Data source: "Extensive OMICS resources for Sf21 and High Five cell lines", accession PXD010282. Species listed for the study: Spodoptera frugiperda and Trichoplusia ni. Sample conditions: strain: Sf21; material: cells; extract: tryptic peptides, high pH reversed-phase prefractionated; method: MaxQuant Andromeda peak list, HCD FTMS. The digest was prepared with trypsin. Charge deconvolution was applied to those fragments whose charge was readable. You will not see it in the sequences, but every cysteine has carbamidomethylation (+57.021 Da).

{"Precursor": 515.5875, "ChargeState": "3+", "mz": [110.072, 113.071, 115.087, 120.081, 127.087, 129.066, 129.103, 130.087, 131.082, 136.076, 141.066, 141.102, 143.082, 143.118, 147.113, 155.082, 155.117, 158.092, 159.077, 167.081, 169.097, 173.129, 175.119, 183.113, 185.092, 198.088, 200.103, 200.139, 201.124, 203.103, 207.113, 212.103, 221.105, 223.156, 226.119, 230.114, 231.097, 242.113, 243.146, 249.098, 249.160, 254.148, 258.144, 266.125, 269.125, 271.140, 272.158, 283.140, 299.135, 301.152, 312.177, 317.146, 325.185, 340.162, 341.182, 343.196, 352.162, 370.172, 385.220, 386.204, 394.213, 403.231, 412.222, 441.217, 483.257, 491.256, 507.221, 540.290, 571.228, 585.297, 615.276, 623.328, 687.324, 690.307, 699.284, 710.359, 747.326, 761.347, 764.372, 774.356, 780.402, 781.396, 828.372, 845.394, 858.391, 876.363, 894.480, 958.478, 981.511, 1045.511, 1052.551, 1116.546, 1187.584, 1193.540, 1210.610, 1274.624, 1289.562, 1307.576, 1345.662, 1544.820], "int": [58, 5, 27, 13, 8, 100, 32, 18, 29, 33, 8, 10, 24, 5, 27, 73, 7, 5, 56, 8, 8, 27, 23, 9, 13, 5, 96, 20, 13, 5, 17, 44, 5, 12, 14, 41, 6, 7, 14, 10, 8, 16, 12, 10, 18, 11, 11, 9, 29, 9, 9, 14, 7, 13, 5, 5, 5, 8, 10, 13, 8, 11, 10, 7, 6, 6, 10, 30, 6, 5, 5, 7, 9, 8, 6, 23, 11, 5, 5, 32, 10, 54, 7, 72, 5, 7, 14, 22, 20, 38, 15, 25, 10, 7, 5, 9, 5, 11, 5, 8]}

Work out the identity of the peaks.
147.11 -> y1 +K | 403.23 -> y3 +QQ | 540.29 -> y4 +H | 687.32 -> y5 +M[+15.9949] | 774.36 -> y6 +S | 845.39 -> y7 +A | 958.48 -> y8 +I | 1045.51 -> y9 +S | 1116.55 -> y10 +A | 1187.58 -> y11 +A | 1274.62 -> y12 +S | 1345.66 -> y13 +A | 129.07 -> b2 +AG | 200.10 -> b3 +A | 271.14 -> b4 +A | 129.10 -> y1-18 | 130.09 -> y1-17 | 258.14 -> y2-17 | 385.22 -> y3-18 | 386.20 -> y3-17 | 623.33 -> y5-64 | 710.36 -> y6-64 | 781.40 -> y7-64 | 828.37 -> y7-17 | 894.48 -> y8-64 | 981.51 -> y9-64 | 1052.55 -> y10-64 | 585.30 -> y11-18^2 | 340.16 -> b5-18 | 243.15 -> a4 | 212.10 -> internal AAS-18 | 230.11 -> internal AAS | 301.15 -> internal AASA | 317.15 -> internal SAAS | 343.20 -> internal AASI | 110.07 -> Imm-H

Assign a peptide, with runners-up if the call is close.
AGAASAASIASM[+15.9949]HQQK (confidence 99%)

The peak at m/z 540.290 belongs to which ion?
The signal at m/z 540.290 is annotated y4: the last 4 residues (HQQK), charge 1+.

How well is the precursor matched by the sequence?
The m/z should be 515.5877 in theory, so the error is -0.4 ppm.